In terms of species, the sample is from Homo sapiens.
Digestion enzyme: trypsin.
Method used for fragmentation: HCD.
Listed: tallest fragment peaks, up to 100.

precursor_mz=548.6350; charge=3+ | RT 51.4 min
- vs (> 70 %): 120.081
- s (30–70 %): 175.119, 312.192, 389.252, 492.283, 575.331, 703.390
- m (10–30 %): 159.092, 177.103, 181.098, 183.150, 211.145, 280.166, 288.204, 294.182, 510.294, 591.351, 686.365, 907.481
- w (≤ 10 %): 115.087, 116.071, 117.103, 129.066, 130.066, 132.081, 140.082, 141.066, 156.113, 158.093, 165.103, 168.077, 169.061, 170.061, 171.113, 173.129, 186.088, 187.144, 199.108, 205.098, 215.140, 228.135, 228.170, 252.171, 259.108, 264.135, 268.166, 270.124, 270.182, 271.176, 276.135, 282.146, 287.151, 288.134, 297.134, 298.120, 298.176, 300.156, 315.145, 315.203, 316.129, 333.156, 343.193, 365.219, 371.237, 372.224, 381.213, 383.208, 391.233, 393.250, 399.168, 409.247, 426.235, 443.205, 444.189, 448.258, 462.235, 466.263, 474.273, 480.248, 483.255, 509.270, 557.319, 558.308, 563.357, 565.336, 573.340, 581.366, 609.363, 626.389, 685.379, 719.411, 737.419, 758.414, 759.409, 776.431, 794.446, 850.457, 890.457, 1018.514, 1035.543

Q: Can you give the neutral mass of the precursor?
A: 1642.883 Da; that is (m/z − 1.00728) times 3.

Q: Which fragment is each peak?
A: 175.12: y1, 288.20: y2, 389.25: y3, 575.33: y4, 703.39: y5, 850.46: y6, 907.48: y7, 1035.54: y8, 211.15: b2, 312.19: b3, 409.25: b4, 510.29: b5, 609.36: b6, 737.42: b7, 794.45: b8, 158.09: y1-NH3, 271.18: y2-NH3, 371.24: y3-H2O, 372.22: y3-NH3, 557.32: y4-H2O, 558.31: y4-NH3, 685.38: y5-H2O, 686.37: y5-NH3, 343.19: y5-H2O++, 890.46: y7-NH3, 1018.51: y8-NH3, 509.27: y8-H2O++, 294.18: b3-H2O, 391.23: b4-H2O, 492.28: b5-H2O, 591.35: b6-H2O, 719.41: b7-H2O, 776.43: b8-H2O, 183.15: a2, 581.37: a6, 171.11: internal TP-CO, 177.10: internal GF-CO, 181.10: internal TP-H2O, 186.09: internal QG, 187.14: internal LT-CO, 199.11: internal TP, 205.10: internal GF, 215.14: internal LT, 228.14: internal VQ, 270.12: internal WT-H2O, 276.14: internal FQ, 280.17: internal PTV-H2O, 282.15: internal TPT-H2O, 287.15: internal QW-CO, 288.13: internal WT, 298.18: internal PTV, 300.16: internal TPT, 315.15: internal QW, 333.16: internal QGF, 426.24: internal PTVQ, 483.26: internal PTVQG, 120.08: Imm-F, 159.09: Imm-W

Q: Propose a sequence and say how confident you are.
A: PLTPTVQGFQWTLR
Reliability: 99%

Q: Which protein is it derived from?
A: NBPF family member NBPF3 (NBPF3, Q9H094), residues 2 to 15.

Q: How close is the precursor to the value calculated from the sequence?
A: Against the calculated m/z of 548.6350, the error is 0.0 ppm.

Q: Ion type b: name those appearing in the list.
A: b2, b3, b4, b5, b6, b7 and b8.